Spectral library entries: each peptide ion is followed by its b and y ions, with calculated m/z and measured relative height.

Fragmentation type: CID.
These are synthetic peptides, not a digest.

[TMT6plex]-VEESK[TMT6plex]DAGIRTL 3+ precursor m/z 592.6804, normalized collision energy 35
    MZ=329.239|INT=20 "b1"
    MZ=458.281|INT=40 "b2"
    MZ=516.310|INT=30 "b5 2+"
    MZ=559.356|INT=30 "y5"
    MZ=573.824|INT=1000 "b6 2+"
    MZ=609.343|INT=40 "b7 2+"
    MZ=630.393|INT=430 "y6"
    MZ=637.853|INT=110 "b8 2+"
    MZ=659.880|INT=70 "y10 2+"
    MZ=694.395|INT=100 "b9 2+"
    MZ=724.401|INT=80 "y11 2+"
    MZ=745.420|INT=20 "y7"

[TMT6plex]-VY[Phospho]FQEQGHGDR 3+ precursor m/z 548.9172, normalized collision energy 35
    MZ=175.119|INT=200 "y1"
    MZ=242.617|INT=170 "y4 2+"
    MZ=271.128|INT=160 "y5 2+"
    MZ=290.146|INT=50 "y2"
    MZ=329.239|INT=60 "b1"
    MZ=335.157|INT=120 "y6 2+"
    MZ=347.167|INT=410 "y3"
    MZ=399.678|INT=80 "y7 2+"
    MZ=463.707|INT=30 "y8 2+"
    MZ=484.226|INT=280 "y4"
    MZ=537.242|INT=910 "y9 2+"
    MZ=541.248|INT=650 "y5"
    MZ=572.268|INT=540 "b2"
    MZ=649.792|INT=280 "b8 2+"
    MZ=658.756|INT=20 "y10 2+"
    MZ=669.306|INT=370 "y6"
    MZ=678.303|INT=90 "b9 2+"
    MZ=719.337|INT=610 "b3"
    MZ=735.816|INT=1000 "b10 2+"
    MZ=798.349|INT=260 "y7"
    MZ=847.395|INT=520 "b4"
    MZ=926.407|INT=10 "y8"
    MZ=976.438|INT=410 "b5"
    MZ=1104.496|INT=110 "b6"
    MZ=1161.518|INT=70 "b7"

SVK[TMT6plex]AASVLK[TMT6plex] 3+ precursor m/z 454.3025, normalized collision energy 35
    MZ=187.108|INT=40 "b2"
    MZ=245.184|INT=10 "y2 2+"
    MZ=272.686|INT=40 "b3 2+"
    MZ=294.718|INT=50 "y3 2+"
    MZ=308.205|INT=60 "b4 2+"
    MZ=338.234|INT=220 "y4 2+"
    MZ=343.724|INT=380 "b5 2+"
    MZ=373.752|INT=60 "y5 2+"
    MZ=376.276|INT=1000 "y1"
    MZ=387.240|INT=240 "b6 2+"
    MZ=409.271|INT=60 "y6 2+"
    MZ=436.774|INT=540 "b7 2+"
    MZ=489.360|INT=800 "y2"
    MZ=493.316|INT=290 "b8 2+"
    MZ=544.366|INT=90 "b3"
    MZ=587.900|INT=100 "y7 2+"
    MZ=588.428|INT=230 "y3"
    MZ=615.403|INT=70 "b4"
    MZ=637.434|INT=20 "y8 2+"
    MZ=675.460|INT=360 "y4"
    MZ=686.440|INT=170 "b5"
    MZ=746.497|INT=20 "y5"
    MZ=773.472|INT=20 "b6"

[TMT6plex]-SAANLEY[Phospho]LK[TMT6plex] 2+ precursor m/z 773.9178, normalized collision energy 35
    MZ=317.202|INT=360 "b1"
    MZ=376.276|INT=1000 "y1"
    MZ=388.239|INT=520 "b2"
    MZ=431.220|INT=130 "y4 2+"
    MZ=459.276|INT=580 "b3"
    MZ=487.762|INT=20 "y5 2+"
    MZ=489.360|INT=430 "y2"
    MZ=573.319|INT=770 "b4"
    MZ=615.820|INT=20 "y8 2+"
    MZ=686.403|INT=760 "b5"
    MZ=732.389|INT=840 "y3"
    MZ=815.446|INT=880 "b6"
    MZ=861.432|INT=90 "y4"
    MZ=974.516|INT=590 "y5"
    MZ=1058.476|INT=460 "b7"
    MZ=1088.559|INT=970 "y6"
    MZ=1159.596|INT=550 "y7"
    MZ=1171.560|INT=670 "b8"
    MZ=1230.633|INT=440 "y8"

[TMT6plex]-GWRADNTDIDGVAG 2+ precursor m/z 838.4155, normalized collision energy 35
    MZ=287.192|INT=10 "b1"
    MZ=515.767|INT=20 "b7 2+"
    MZ=573.281|INT=390 "b8 2+"
    MZ=629.372|INT=50 "b3"
    MZ=687.336|INT=1000 "b10 2+"
    MZ=695.323|INT=20 "y13 2+"
    MZ=700.409|INT=20 "b4"
    MZ=715.847|INT=330 "b11 2+"
    MZ=747.352|INT=10 "y8"
    MZ=765.381|INT=440 "b12 2+"
    MZ=800.899|INT=580 "b13 2+"
    MZ=815.436|INT=140 "b5"
    MZ=929.479|INT=10 "b6"
    MZ=1145.554|INT=40 "b8"
    MZ=1258.638|INT=20 "b9"
    MZ=1373.665|INT=20 "b10"
    MZ=1430.686|INT=20 "b11"

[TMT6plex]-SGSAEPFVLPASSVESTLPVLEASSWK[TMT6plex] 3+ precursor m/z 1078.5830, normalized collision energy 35
    MZ=376.276|INT=170 "y1"
    MZ=461.256|INT=10 "b3"
    MZ=532.293|INT=30 "b4"
    MZ=562.355|INT=290 "y2"
    MZ=623.356|INT=90 "y9 2+"
    MZ=649.387|INT=170 "y3"
    MZ=661.335|INT=200 "b5"
    MZ=679.898|INT=20 "y10 2+"
    MZ=736.419|INT=160 "y4"
    MZ=807.456|INT=100 "y5"
    MZ=838.459|INT=20 "y13 2+"
    MZ=887.993|INT=40 "y14 2+"
    MZ=905.457|INT=30 "b7"
    MZ=931.509|INT=10 "y15 2+"
    MZ=936.499|INT=100 "y6"
    MZ=975.025|INT=10 "y16 2+"
    MZ=1004.525|INT=380 "b8"
    MZ=1010.544|INT=30 "y17 2+"
    MZ=1049.583|INT=80 "y7"
    MZ=1059.070|INT=30 "y18 2+"
    MZ=1115.612|INT=20 "y19 2+"
    MZ=1117.609|INT=670 "b9"
    MZ=1214.662|INT=50 "b10"
    MZ=1245.704|INT=1000 "y9"
    MZ=1285.699|INT=30 "b11"
    MZ=1287.207|INT=30 "y22 2+"
    MZ=1358.788|INT=130 "y10"
    MZ=1372.731|INT=30 "b12"
    MZ=1430.763|INT=80 "y25 2+"
    MZ=1459.763|INT=40 "b13"
    MZ=1546.868|INT=20 "y12"
    MZ=1558.831|INT=30 "b14"
    MZ=1675.910|INT=20 "y13"
    MZ=1687.874|INT=30 "b15"
    MZ=1774.906|INT=10 "b16"
    MZ=1875.954|INT=30 "b17"
    MZ=1989.038|INT=150 "b18"

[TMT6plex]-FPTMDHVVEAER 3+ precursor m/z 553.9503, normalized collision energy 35
    MZ=175.119|INT=50 "y1"
    MZ=252.624|INT=10 "y4 2+"
    MZ=375.199|INT=110 "y3"
    MZ=377.239|INT=60 "b1"
    MZ=420.222|INT=210 "y7 2+"
    MZ=474.291|INT=10 "b2"
    MZ=477.736|INT=40 "y8 2+"
    MZ=479.736|INT=770 "b6 2+"
    MZ=504.241|INT=200 "y4"
    MZ=529.271|INT=310 "b7 2+"
    MZ=543.256|INT=30 "y9 2+"
    MZ=575.339|INT=60 "b3"
    MZ=578.805|INT=110 "b8 2+"
    MZ=603.310|INT=1000 "y5"
    MZ=642.306|INT=60 "y11 2+"
    MZ=643.326|INT=130 "b9 2+"
    MZ=678.845|INT=50 "b10 2+"
    MZ=702.378|INT=390 "y6"
    MZ=706.380|INT=80 "b4"
    MZ=743.366|INT=150 "b11 2+"
    MZ=821.406|INT=460 "b5"
    MZ=839.437|INT=40 "y7"
    MZ=954.464|INT=10 "y8"
    MZ=958.465|INT=30 "b6"

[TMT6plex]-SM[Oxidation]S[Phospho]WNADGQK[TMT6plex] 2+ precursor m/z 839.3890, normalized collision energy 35
    MZ=317.202|INT=20 "b1"
    MZ=376.276|INT=260 "y1"
    MZ=464.238|INT=90 "b2"
    MZ=504.334|INT=30 "y2"
    MZ=524.275|INT=10 "y7 2+"
    MZ=561.356|INT=1000 "y3"
    MZ=631.236|INT=40 "b3"
    MZ=676.383|INT=80 "y4"
    MZ=681.292|INT=10 "y9 2+"
    MZ=747.420|INT=100 "y5"
    MZ=817.315|INT=200 "b4"
    MZ=861.463|INT=80 "y6"
    MZ=931.358|INT=60 "b5"
    MZ=1002.395|INT=50 "b6"
    MZ=1047.542|INT=320 "y7"
    MZ=1117.422|INT=540 "b7"
    MZ=1174.444|INT=20 "b8"
    MZ=1214.540|INT=30 "y8"
    MZ=1302.502|INT=80 "b9"

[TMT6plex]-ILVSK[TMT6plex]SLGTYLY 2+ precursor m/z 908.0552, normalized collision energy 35
    MZ=343.254|INT=70 "b1"
    MZ=456.338|INT=80 "b2"
    MZ=543.868|INT=90 "b6 2+"
    MZ=555.407|INT=90 "b3"
    MZ=600.410|INT=180 "b7 2+"
    MZ=628.921|INT=80 "b8 2+"
    MZ=630.855|INT=30 "y9 2+"
    MZ=642.439|INT=40 "b4"
    MZ=679.445|INT=410 "b9 2+"
    MZ=680.390|INT=50 "y10 2+"
    MZ=729.382|INT=10 "y6"
    MZ=760.976|INT=1000 "b10 2+"
    MZ=816.414|INT=20 "y7"
    MZ=817.518|INT=710 "b11 2+"
    MZ=999.697|INT=30 "b5"
    MZ=1086.729|INT=40 "b6"
    MZ=1173.672|INT=40 "y8"
    MZ=1199.813|INT=40 "b7"
    MZ=1256.834|INT=30 "b8"
    MZ=1260.704|INT=110 "y9"
    MZ=1357.882|INT=20 "b9"
    MZ=1359.772|INT=60 "y10"
    MZ=1472.856|INT=70 "y11"

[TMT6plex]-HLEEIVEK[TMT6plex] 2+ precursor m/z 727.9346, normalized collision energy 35
    MZ=359.239|INT=20 "y4 2+"
    MZ=367.229|INT=660 "b1"
    MZ=369.703|INT=10 "b4 2+"
    MZ=376.276|INT=610 "y1"
    MZ=426.245|INT=10 "b5 2+"
    MZ=480.313|INT=490 "b2"
    MZ=488.282|INT=10 "y6 2+"
    MZ=505.318|INT=520 "y2"
    MZ=604.387|INT=720 "y3"
    MZ=609.356|INT=710 "b3"
    MZ=717.471|INT=480 "y4"
    MZ=738.398|INT=550 "b4"
    MZ=846.513|INT=640 "y5"
    MZ=851.482|INT=570 "b5"
    MZ=950.551|INT=400 "b6"
    MZ=975.556|INT=830 "y6"
    MZ=1079.593|INT=430 "b7"
    MZ=1088.640|INT=1000 "y7"